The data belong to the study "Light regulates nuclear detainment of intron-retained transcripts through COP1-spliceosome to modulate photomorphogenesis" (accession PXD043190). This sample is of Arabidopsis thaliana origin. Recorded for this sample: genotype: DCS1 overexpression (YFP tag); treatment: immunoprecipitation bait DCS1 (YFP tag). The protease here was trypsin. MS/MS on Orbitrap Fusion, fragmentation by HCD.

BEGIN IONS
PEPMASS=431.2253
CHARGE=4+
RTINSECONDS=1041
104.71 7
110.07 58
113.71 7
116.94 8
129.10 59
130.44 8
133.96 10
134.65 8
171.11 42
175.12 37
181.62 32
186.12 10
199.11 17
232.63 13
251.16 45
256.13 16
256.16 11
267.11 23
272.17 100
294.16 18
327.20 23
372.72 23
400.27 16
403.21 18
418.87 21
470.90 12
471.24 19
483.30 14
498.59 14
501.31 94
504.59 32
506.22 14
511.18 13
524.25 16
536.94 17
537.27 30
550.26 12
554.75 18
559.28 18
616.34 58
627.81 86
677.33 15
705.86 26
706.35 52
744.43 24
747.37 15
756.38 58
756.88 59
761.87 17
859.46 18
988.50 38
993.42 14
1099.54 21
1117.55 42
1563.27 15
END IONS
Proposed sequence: IPTGVHEEDKDTKPR
Posterior probability: 99%
Not ruled out: none
Modified residues: none
Bond coverage: 13 of 14
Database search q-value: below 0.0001
Protein: FAM10 family protein At4g22670 (At4g22670, Q93YR3)
Position in protein: 42-56
Species: Arabidopsis thaliana
Peak identities: 175.12: y1+; 272.17: y2+; 400.27: y3+; 501.31: y4+; 251.16: y4++; 616.34: y5+; 744.43: y6+; 372.72: y6++; 859.46: y7+; 988.50: y8+; 1117.55: y9+; 559.28: y9++; 627.81: y10++; 418.87: y10+++; 705.86: y12++; 470.90: y12+++; 756.38: y13++; 504.59: y13+++; 536.94: y14+++; 483.30: y4-H2O+; 1099.54: y9-H2O+; 747.37: y13-H2O++; 171.11: PT-CO internal; 199.11: PT internal; 256.13: PTG internal; 267.11: HE internal; 294.16: GVH internal; 327.20: TKP internal; 511.18: HEED internal; 110.07: imm. H; 471.24: y12+++ 13C; 537.27: y14+++ 13C; 756.88: y13++ 13C